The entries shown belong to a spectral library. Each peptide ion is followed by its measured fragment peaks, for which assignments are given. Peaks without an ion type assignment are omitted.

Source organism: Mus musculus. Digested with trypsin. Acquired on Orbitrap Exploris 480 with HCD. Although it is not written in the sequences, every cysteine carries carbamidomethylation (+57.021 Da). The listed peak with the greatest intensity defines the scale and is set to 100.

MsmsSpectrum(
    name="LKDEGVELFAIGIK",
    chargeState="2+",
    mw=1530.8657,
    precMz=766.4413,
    peaks={120.081: (3, "immonium F"), 129.102: (100, "y_1-H2O"), 130.087: (4, "y_1-NH3"), 147.113: (14, "y_1"), 225.160: (3, "b_2-NH3"), 242.186: (18, "b_2"), 260.198: (3, "y_2"), 317.219: (15, "y_3"), 357.214: (9, "b_3"), 401.167: (10, "int DEGV"), 430.303: (8, "y_4"), 486.258: (6, "b_4"), 501.341: (7, "y_5"), 642.348: (6, "b_6"), 648.410: (9, "y_6"), 709.899: (25, "y_13(2+)"), 757.445: (4, "prec-H2O(2+)"), 761.497: (6, "y_7"), 771.395: (3, "b_7"), 884.478: (3, "b_8"), 890.534: (21, "y_8"), 1046.628: (21, "y_10"), 1102.585: (6, "b_10"), 1175.671: (13, "y_11"), 1215.667: (4, "b_11"), 1272.684: (8, "b_12"), 1290.696: (57, "y_12")}
)
ID confidence: confident, 99%

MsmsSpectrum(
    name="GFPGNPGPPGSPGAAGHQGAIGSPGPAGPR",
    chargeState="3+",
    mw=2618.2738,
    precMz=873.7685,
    peaks={155.082: (13, "int PG"), 177.101: (5, "a_2"), 269.125: (49, "int PGN"), 302.149: (4, "b_3"), 366.177: (3, "int PGNP"), 423.199: (7, "int PGNPG"), 445.222: (10, "a_5"), 456.188: (11, "b_5-NH3"), 473.215: (9, "b_5"), 493.243: (4, "int PGPPGS"), 610.264: (5, "b_7-NH3"), 627.282: (5, "b_7"), 651.355: (12, "y_7"), 738.388: (4, "y_8"), 795.412: (17, "y_9"), 805.740: (52, "y_28(3+)"), 827.925: (19, "y_19(2+)"), 867.760: (3, "prec-H2O(3+)"), 871.436: (4, "y_20(2+)"), 899.949: (5, "y_21(2+)"), 908.498: (8, "y_10"), 948.478: (17, "y_22(2+)"), 979.523: (3, "y_11"), 988.006: (3, "y_23-H2O(2+)"), 997.005: (62, "y_23(2+)"), 1025.518: (17, "y_24(2+)"), 1026.024: (27, "y_24(2+) isotope"), 1036.553: (14, "y_12"), 1065.036: (4, "y_25-H2O(2+)"), 1065.533: (6, "y_25-NH3(2+)"), 1074.050: (100, "y_25(2+)"), 1159.591: (7, "y_27(2+)"), 1164.616: (8, "y_13"), 1208.108: (5, "y_28(2+)"), 1654.835: (4, "y_19")}
)
ID confidence: confident, 99%

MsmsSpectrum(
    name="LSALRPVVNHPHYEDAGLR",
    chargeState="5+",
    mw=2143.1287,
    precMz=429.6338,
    peaks={110.071: (80, "immonium H"), 136.076: (66, "immonium Y"), 173.129: (20, "a_2"), 175.119: (100, "y_1"), 201.123: (54, "b_2"), 345.225: (58, "y_3"), 403.200: (18, "y_7-H2O(2+)"), 416.262: (96, "y_4"), 529.262: (28, "y_9(2+)"), 531.290: (37, "y_5"), 624.999: (45, "y_16(3+)"), 648.682: (26, "y_17(3+)"), 660.332: (17, "y_6")}
)
ID confidence: confident, 99%